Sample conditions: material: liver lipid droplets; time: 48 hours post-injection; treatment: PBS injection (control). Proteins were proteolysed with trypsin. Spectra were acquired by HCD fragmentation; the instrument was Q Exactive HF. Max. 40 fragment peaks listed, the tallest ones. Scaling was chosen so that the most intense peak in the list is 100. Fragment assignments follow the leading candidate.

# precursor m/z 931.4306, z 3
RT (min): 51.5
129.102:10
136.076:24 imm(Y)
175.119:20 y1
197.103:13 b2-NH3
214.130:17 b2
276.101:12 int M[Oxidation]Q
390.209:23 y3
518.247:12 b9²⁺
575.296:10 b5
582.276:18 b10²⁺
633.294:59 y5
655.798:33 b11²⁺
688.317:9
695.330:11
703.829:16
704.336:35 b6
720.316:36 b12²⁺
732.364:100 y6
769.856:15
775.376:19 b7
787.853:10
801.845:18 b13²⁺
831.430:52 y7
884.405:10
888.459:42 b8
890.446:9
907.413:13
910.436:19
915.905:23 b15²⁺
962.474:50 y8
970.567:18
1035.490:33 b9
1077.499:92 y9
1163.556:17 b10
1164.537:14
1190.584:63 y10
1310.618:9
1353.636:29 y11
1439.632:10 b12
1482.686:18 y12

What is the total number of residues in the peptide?
Length: 23 residues.

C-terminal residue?
Arginine, written R.

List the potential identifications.
1) GRPTYEALM[Oxidation]QM[Oxidation]EYLDMVVNESQR 0.99

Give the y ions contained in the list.
y1, y3, y5, y6, y7, y8, y9, y10, y11 and y12.